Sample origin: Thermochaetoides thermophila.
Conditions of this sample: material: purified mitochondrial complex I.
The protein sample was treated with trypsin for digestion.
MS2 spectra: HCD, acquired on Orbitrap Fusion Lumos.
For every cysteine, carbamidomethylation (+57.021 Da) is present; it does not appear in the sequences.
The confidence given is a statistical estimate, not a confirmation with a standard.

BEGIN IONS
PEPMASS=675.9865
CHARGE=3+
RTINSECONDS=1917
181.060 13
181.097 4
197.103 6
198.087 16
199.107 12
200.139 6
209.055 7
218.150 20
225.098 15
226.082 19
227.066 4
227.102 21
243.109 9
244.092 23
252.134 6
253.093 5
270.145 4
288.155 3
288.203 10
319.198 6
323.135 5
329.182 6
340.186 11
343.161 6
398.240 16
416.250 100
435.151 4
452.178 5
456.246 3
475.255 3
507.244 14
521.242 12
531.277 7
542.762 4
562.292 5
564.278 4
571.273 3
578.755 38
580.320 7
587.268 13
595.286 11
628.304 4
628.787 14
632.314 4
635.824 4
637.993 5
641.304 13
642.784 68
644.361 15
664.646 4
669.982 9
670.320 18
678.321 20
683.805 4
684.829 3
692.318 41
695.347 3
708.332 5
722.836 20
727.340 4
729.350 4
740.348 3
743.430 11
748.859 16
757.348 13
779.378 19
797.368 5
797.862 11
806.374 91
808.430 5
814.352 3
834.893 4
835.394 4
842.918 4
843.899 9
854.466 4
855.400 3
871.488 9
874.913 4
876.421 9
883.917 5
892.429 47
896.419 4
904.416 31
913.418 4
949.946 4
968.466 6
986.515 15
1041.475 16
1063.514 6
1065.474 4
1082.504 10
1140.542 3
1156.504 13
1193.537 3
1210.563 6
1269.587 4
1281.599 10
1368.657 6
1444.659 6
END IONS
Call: QNPELYAQNCLDRNYK
Certainty: almost certain
Modified residues: only the fixed ones; Chemical formula: C86H132N26O29S; Matched intensity: 26%; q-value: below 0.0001; Taxon: Chaetomium thermophilum; Stretches of unproven order: Q1-N2, R13-K16
Explained peaks: 580.32 is y(4), 695.35 is y(5), 808.43 is y(6), 968.47 is y(7), 1082.50 is y(8), 1210.56 is y(9), 1281.60 is y(10), 641.30 is y(10)++, 1444.66 is y(11), 722.84 is y(11)++, 779.38 is y(12)++, 843.90 is y(13)++, 892.43 is y(14)++, 595.29 is y(14)+++, 243.11 is b(2), 678.32 is y(5)-NH3, 1065.47 is y(8)-NH3, 1193.54 is y(9)-NH3, 834.89 is y(13)-H2O++, 883.92 is y(14)-NH3++, 225.10 is b(2)-H2O, 226.08 is b(2)-NH3, 323.14 is b(3)-NH3, 452.18 is b(4)-NH3, 564.28 is b(5)-H2O, 727.34 is b(6)-H2O, 669.98 is parent-H2O+++, 340.19 is int(PEL), 670.32 is parent-H2O+++ 13C, 835.39 is y(13)-H2O++ 13C
Apparently also in the isolation window: DQVEREFHDQVIDPTAK/3 at m/z 676.33, with 218.15 is y(2), 244.09 is b(2), 319.20 is y(3), 343.16 is b(3), 416.25 is y(4), 531.28 is y(5), 628.30 is b(5), 644.36 is y(6), 743.43 is y(7), 757.35 is b(6), 871.49 is y(8), 904.42 is b(7), 986.52 is y(9), 1041.48 is b(8), 1156.50 is b(9)